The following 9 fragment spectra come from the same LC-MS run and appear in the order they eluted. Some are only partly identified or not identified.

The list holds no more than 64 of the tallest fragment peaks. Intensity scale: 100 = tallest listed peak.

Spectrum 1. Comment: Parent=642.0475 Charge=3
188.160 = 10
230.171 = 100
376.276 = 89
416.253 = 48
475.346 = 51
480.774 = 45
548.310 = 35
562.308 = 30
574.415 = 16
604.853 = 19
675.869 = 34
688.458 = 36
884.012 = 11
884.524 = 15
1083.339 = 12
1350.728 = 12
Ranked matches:
1) [TMT6plex]-EK[TMT6plex]DEYINVVK[TMT6plex]	almost certain
Matched intensity: 82%
Bonds covered: 7 of 9
Organism: Danio rerio
Fragment matches: [(376.276, "y1"), (475.346, "y2"), (574.415, "y3"), (688.458, "y4"), (416.253, "b3 2+"), (480.774, "b4 2+"), (562.308, "b5 2+"), (1350.728, "b7"), (675.869, "b7 2+"), (230.171, "cleaved tag")]

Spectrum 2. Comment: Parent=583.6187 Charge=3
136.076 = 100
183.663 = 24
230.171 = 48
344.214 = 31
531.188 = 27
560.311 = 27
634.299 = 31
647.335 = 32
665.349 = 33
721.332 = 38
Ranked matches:
1) [TMT6plex]-NFSSLSYSGPSMSR	highly likely
Matched intensity: 87%
Bonds covered: 4 of 13
Organism: Danio rerio
Fragment matches: [(634.299, "y6"), (721.332, "y7"), (344.214, "b1"), (665.349, "b4"), (560.311, "b3-H2O"), (647.335, "b4-H2O"), (136.076, "imm Y"), (230.171, "cleaved tag")]

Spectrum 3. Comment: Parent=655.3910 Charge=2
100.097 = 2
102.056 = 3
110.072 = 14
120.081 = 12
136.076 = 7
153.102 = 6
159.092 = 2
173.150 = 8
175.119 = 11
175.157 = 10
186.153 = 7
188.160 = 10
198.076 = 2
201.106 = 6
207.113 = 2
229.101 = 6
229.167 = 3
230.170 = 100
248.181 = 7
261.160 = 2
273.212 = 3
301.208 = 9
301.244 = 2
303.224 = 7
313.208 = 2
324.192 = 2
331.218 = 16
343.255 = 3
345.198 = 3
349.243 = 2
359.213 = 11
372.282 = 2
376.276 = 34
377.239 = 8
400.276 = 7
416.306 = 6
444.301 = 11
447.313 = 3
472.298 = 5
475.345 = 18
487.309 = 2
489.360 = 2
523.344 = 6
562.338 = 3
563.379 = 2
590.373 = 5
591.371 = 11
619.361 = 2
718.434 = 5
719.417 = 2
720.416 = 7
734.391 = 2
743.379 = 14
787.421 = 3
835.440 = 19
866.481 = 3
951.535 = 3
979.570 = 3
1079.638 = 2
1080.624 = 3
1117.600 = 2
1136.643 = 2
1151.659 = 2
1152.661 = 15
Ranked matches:
1) [TMT6plex]-TLFEDVK[TMT6plex]	almost certain
Matched intensity: 52%
Bonds covered: 6 of 6
Organism: Danio rerio
Fragment matches: [(376.276, "y1"), (475.345, "y2"), (590.373, "y3"), (719.417, "y4"), (866.481, "y5"), (979.570, "y6"), (331.218, "b1"), (444.301, "b2"), (591.371, "b3"), (720.416, "b4"), (835.440, "b5"), (303.224, "a1"), (416.306, "a2"), (563.379, "a3"), (102.056, "imm E"), (120.081, "imm F"), (230.170, "cleaved tag")]

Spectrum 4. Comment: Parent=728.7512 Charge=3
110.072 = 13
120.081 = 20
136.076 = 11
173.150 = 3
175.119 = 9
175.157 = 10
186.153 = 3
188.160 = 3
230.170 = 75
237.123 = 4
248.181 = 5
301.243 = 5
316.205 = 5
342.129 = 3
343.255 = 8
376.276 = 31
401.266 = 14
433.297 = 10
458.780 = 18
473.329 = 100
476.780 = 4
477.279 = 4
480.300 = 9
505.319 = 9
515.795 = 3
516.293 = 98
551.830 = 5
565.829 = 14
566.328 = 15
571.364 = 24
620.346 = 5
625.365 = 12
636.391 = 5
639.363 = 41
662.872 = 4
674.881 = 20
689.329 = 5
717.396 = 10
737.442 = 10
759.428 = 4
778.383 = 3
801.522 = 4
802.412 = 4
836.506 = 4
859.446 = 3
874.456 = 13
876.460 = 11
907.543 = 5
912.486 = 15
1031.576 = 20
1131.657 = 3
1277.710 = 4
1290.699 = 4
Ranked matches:
1) [TMT6plex]-VK[TMT6plex]DDDVFAVTYPK[TMT6plex]	almost certain
Matched intensity: 69%
Bonds covered: 10 of 12
Organism: Danio rerio
Fragment matches: [(376.276, "y1"), (473.329, "y2"), (636.391, "y3"), (737.442, "y4"), (836.506, "y5"), (907.543, "y6"), (801.522, "b3"), (401.266, "b3 2+"), (458.780, "b4 2+"), (1031.576, "b5"), (516.293, "b5 2+"), (565.829, "b6 2+"), (1277.710, "b7"), (639.363, "b7 2+"), (674.881, "b8 2+"), (301.243, "a1"), (120.081, "imm F"), (136.076, "imm Y"), (230.170, "cleaved tag"), (566.328, "b6 2+ M+1")]

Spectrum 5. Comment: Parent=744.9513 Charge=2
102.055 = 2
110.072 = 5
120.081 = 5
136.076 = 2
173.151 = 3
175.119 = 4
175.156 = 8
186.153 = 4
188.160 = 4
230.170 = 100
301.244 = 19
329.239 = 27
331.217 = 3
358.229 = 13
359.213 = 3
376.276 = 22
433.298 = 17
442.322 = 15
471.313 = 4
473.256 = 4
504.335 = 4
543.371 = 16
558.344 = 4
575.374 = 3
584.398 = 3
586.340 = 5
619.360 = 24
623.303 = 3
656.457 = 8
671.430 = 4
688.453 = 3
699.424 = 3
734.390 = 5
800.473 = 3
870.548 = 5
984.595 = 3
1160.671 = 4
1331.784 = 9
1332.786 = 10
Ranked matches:
1) [TMT6plex]-VLTLVDGEGK[TMT6plex]	almost certain
Matched intensity: 69%
Bonds covered: 8 of 9
Organism: Danio rerio
Fragment matches: [(376.276, "y1"), (433.298, "y2"), (619.360, "y4"), (734.390, "y5"), (1160.671, "y9"), (329.239, "b1"), (442.322, "b2"), (543.371, "b3"), (656.457, "b4"), (870.548, "b6"), (301.244, "a1"), (102.055, "imm E"), (230.170, "cleaved tag")]

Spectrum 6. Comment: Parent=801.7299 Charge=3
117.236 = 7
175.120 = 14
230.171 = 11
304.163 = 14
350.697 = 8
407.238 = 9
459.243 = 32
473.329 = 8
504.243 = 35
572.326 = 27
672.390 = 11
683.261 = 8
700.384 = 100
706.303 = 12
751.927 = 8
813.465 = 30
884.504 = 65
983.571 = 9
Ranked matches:
1) [TMT6plex]-NDLQLAVASEAENLSDAEER	almost certain
Matched intensity: 88%
Bonds covered: 10 of 19
Fragment matches: [(175.120, "y1"), (304.163, "y2"), (504.243, "y4"), (706.303, "y6"), (459.243, "b2"), (572.326, "b3"), (700.384, "b4"), (813.465, "b5"), (884.504, "b6"), (983.571, "b7"), (672.390, "a4"), (230.171, "cleaved tag")]

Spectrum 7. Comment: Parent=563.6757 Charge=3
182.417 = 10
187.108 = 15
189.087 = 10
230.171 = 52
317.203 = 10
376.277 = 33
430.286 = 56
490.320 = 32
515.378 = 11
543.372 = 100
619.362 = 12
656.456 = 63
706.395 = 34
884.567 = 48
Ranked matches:
1) [TMT6plex]-SLILLDVSENK[TMT6plex]	almost certain
Matched intensity: 96%
Bonds covered: 9 of 10
Organism: Danio rerio
Fragment matches: [(376.277, "y1"), (490.320, "y2"), (619.362, "y3"), (706.395, "y4"), (317.203, "b1"), (430.286, "b2"), (543.372, "b3"), (656.456, "b4"), (884.567, "b6"), (515.378, "a3"), (187.108, "int. VS"), (230.171, "cleaved tag")]

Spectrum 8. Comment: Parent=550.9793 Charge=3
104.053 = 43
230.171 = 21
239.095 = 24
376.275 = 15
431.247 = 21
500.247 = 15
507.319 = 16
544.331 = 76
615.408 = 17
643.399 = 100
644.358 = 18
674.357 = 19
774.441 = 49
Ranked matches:
1) [TMT6plex]-SNLVMIADAMK[TMT6plex]	almost certain
Matched intensity: 82%
Bonds covered: 6 of 10
Organism: Danio rerio
Fragment matches: [(376.275, "y1"), (507.319, "y2"), (431.247, "b2"), (544.331, "b3"), (643.399, "b4"), (774.441, "b5"), (615.408, "a4"), (104.053, "imm M"), (230.171, "cleaved tag")]

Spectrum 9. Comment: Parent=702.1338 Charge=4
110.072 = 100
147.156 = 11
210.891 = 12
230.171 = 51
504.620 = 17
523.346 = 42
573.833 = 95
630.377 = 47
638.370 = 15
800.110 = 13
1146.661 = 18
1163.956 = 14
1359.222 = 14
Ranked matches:
1) [TMT6plex]-MK[TMT6plex]LEADLHNMQGLVEDFK[TMT6plex]	about even
Fragment matches: [(523.346, "y2"), (638.370, "y3"), (1146.661, "b6"), (573.833, "b6 2+"), (630.377, "b7 2+"), (110.072, "imm H"), (230.171, "cleaved tag")]

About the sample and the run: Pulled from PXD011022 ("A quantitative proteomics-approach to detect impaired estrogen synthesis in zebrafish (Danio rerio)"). Species: Danio rerio. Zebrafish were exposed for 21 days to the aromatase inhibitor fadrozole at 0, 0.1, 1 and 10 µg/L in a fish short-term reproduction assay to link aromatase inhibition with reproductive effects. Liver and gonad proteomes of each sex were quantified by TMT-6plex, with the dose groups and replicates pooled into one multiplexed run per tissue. Sample conditions: material: testis; time: 21 days exposure. The protein sample was treated with trypsin for digestion. Measurements were performed with Q Exactive as the instrument.